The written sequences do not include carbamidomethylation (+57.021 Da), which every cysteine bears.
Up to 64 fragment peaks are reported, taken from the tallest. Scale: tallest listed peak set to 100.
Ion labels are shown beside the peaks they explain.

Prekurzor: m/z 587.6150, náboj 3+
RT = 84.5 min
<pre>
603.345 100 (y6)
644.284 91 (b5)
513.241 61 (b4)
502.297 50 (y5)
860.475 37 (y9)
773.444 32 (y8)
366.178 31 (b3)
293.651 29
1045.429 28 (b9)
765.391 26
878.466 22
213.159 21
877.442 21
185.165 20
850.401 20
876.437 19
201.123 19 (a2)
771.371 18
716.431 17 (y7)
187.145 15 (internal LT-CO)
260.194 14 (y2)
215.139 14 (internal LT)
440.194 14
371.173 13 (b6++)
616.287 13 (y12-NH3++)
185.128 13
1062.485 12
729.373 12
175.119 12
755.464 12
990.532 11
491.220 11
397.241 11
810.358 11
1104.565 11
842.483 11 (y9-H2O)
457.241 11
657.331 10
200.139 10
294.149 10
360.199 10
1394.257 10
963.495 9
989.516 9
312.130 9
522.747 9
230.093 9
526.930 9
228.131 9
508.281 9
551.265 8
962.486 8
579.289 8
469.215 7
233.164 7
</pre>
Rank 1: DIHFMPCSGLTGANLK (45%); or DIHFMPCSGLTGANIK (45%)
Mass alone cannot separate the I and L versions.
Measured neutral mass: 1759.823 Da

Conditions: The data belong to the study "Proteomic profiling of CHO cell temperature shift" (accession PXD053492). Sample: Cricetulus griseus. The sample: strain: CHO-K1 (monoclonal antibody producing); material: cells; medium: SFM-II; treatment: 37 °C (no shift). Enzymatic digestion was performed using trypsin. Data were collected with HCD fragmentation on Orbitrap Eclipse.